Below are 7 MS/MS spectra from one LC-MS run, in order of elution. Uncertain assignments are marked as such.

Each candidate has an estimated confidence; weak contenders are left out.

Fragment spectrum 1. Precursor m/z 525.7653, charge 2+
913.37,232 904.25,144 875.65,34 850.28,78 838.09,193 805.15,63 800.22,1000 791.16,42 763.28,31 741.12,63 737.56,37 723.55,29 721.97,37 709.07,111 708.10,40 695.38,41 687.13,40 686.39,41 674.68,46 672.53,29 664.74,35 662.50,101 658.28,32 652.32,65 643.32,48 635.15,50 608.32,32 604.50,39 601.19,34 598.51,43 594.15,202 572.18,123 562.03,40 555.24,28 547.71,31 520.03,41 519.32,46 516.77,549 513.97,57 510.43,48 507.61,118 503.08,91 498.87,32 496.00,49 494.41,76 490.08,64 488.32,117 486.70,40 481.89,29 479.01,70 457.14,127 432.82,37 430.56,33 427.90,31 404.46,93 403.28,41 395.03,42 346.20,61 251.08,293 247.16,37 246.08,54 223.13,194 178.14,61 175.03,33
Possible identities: {"HILDDFYK": "99%"}
Peaks accounted for: 223.13 is a2, 251.08 is b2, 346.20 is b3-H2O, 457.14 is y3, 516.77 is p-H2O 2+, 572.18 is y4, 594.15 is b5, 687.13 is y5, 800.22 is y6, 904.25 is b7, 913.37 is y7

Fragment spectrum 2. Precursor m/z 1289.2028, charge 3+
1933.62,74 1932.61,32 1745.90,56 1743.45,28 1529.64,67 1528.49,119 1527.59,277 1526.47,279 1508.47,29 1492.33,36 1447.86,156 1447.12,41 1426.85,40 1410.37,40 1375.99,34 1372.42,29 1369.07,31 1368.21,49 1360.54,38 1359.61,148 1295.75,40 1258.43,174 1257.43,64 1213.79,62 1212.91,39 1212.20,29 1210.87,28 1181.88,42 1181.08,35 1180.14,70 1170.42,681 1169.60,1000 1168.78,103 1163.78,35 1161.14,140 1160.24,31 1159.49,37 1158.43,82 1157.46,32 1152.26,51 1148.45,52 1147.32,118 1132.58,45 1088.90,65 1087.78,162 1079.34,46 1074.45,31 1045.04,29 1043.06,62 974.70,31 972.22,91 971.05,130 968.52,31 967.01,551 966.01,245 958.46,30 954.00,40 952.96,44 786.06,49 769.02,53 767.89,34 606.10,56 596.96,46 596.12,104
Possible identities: no reliable match

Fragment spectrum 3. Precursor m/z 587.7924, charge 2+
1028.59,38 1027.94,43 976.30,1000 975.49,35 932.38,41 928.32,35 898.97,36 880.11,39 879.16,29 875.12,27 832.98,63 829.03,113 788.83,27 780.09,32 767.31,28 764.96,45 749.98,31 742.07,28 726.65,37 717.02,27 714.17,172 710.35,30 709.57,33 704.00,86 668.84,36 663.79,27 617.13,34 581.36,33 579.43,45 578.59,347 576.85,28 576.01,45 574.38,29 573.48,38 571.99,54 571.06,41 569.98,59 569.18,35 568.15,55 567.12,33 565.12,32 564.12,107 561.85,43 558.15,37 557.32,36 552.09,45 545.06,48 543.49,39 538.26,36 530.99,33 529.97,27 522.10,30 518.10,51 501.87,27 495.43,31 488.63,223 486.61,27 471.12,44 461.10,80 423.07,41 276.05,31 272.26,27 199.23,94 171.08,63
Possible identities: {"VVFDQYFEK": "95%"}
Peaks accounted for: 171.08 is a2, 199.23 is b2, 276.05 is y2, 423.07 is y3, 461.10 is b4, 488.63 is y7 2+, 568.15 is y4-H2O, 578.59 is p-H2O 2+, 714.17 is y5, 829.03 is y6, 976.30 is y7

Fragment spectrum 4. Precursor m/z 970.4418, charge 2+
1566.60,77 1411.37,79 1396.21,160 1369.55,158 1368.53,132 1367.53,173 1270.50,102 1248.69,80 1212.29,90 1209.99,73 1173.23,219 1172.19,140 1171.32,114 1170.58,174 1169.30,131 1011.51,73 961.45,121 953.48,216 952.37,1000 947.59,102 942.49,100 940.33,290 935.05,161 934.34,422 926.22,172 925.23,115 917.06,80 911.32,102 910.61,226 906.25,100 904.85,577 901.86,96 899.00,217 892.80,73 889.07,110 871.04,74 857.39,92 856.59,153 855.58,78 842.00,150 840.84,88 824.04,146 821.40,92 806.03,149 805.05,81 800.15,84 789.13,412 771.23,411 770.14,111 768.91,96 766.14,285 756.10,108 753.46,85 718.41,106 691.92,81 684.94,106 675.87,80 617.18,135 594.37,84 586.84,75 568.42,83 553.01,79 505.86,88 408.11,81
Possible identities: unknown

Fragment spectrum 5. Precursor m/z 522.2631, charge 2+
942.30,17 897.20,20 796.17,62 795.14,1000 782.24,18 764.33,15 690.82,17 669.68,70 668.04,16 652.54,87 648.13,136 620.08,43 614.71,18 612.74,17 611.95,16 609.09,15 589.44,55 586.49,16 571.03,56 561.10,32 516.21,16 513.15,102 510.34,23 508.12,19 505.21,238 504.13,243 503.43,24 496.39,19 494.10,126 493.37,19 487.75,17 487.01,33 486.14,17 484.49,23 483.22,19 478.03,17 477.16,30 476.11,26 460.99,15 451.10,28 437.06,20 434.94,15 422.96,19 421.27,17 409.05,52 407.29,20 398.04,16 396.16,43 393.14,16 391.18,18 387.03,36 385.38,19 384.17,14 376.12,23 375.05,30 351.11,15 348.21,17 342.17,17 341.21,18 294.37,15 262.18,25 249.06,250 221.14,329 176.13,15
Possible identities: {"TFFSWLDK": "95%"}
Peaks accounted for: 221.14 is a2, 249.06 is b2, 262.18 is y2, 375.05 is y3, 396.16 is b3, 513.15 is p-H2O 2+, 561.10 is y4, 648.13 is y5, 795.14 is y6, 796.17 is y6 isotope, 897.20 is b7

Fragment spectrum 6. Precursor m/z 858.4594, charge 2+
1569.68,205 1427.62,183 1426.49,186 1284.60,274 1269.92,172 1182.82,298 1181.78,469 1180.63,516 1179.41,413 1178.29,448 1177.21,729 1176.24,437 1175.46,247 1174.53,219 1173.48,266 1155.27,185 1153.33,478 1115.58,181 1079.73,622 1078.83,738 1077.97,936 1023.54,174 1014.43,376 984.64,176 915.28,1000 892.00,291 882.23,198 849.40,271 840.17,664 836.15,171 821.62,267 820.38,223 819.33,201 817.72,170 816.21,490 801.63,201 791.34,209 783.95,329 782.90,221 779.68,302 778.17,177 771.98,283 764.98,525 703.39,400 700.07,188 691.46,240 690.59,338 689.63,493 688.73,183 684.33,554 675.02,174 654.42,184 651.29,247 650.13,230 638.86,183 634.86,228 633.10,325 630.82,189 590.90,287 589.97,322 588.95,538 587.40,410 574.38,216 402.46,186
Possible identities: {"EIEDNTVVLEIASGVK": "80%"}
Peaks accounted for: 574.38 is y6, 703.39 is y7, 816.21 is y8, 849.40 is p-H2O 2+, 882.23 is b8-H2O, 915.28 is y9, 1014.43 is y10, 1115.58 is y11, 1569.68 is b15

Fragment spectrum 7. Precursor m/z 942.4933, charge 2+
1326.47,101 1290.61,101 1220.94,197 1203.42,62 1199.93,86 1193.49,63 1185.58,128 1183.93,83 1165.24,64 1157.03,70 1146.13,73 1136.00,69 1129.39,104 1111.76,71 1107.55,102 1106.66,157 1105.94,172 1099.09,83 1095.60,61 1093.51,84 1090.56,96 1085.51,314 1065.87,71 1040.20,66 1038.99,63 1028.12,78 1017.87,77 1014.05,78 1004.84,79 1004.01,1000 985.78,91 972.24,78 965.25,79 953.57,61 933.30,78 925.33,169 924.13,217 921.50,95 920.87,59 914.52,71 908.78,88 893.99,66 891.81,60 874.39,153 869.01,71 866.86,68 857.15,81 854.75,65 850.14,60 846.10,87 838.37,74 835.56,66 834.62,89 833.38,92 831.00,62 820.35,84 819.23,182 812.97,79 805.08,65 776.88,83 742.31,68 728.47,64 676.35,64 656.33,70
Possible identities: no peptide assigned

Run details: Proteins were digested with trypsin. Spectra from Orbitrap Fusion Lumos, fragmentation method CID. Low-resolution MS/MS; allow 0.5 m/z on fragment masses.